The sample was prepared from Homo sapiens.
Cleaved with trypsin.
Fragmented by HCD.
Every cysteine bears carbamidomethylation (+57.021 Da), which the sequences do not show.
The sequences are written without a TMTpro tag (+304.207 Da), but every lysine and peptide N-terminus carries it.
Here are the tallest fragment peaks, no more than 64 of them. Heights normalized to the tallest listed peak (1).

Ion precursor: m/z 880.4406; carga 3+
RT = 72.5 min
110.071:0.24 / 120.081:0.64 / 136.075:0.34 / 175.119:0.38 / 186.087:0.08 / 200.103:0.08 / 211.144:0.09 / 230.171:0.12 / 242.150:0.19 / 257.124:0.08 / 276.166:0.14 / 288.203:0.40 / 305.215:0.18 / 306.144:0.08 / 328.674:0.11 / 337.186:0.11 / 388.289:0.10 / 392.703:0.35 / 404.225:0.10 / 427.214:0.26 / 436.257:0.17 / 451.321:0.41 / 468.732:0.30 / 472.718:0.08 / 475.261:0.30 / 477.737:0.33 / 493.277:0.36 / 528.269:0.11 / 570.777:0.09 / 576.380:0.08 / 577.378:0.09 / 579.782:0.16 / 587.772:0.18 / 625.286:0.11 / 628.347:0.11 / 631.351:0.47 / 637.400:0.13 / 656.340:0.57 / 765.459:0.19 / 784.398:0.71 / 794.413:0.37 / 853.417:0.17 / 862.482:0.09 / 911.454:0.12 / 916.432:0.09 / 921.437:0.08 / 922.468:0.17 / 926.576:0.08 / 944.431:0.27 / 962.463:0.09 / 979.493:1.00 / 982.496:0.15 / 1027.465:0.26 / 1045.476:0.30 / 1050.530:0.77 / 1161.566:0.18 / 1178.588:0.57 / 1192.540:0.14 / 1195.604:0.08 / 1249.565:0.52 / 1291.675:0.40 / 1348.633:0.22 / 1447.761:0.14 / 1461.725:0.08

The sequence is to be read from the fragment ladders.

For the precursor at m/z 880.4406 in charge state 3+, the neutral mass is 2638.300 Da.

y series, reading in from the C-terminus, initial value water plus a proton (19.018):
y1 175.119: +156.101 = R
y2 276.166: +101.047 = T
y3 404.225: +128.059 = Q
y4 475.261: +71.036 = A
y ion 631.351: +156.090 = a gap (could be R, or G + V, in either order)
y ion 794.413: +163.062 = Y
y ion 922.468: +128.055 = Q
y ion 979.493: +57.025 = G
y ion 1050.530: +71.037 = A
y ion 1178.588: +128.058 = Q
y ion 1291.675: +113.087 = L/I
y ion 1447.761: +156.086 = a gap (could be R, or G + V, in either order)
Last y ion to MH+: 1191.55 = a gap of unknown composition

b ions in order from the N-terminus, measured from a proton (1.007):
b1 436.257: +435.250 = M with the terminal +304.21
b2 493.277: +57.020 = G
b3 656.340: +163.063 = Y
b4 784.398: +128.058 = Q
b5 944.431: +160.033 = C(+57.02)
b6 1045.476: +101.045 = T
b7 1192.540: +147.064 = F
b8 1249.565: +57.025 = G
b9 1348.633: +99.068 = V
b10 1461.725: +113.092 = L/I

From these steps alone: MGYQCTFGVLQAGQY[156.090 Da]AQTR. Leu and Ile weigh the same, so both are written L.

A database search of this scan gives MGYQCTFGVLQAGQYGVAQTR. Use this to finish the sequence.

GV accounts for the 156.090 gap (calc. 156.090).
Peptide mass: 2638.296 Da (calculated).

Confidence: high
Annotated peaks:
mz,ion
175.12,y_1
276.17,y_2
404.23,y_3
475.26,y_4
631.35,y_6
794.41,y_7
922.47,y_8
979.49,y_9
1050.53,y_10
1178.59,y_11
1291.68,y_12
1447.76,y_14
436.26,b_1
493.28,b_2
656.34,b_3
784.40,b_4
944.43,b_5
1045.48,b_6
1192.54,b_7
1249.57,b_8
1348.63,b_9
1461.73,b_10
962.46,y_9-NH3
1161.57,y_11-NH3
1027.47,b_6-H2O
628.35,a_3
916.43,a_5
186.09,internal GQ
200.10,internal QA
242.15,internal LQ
257.12,internal QAG
306.14,internal TFG
120.08,imm(F)
136.08,imm(Y)
305.22,tag ion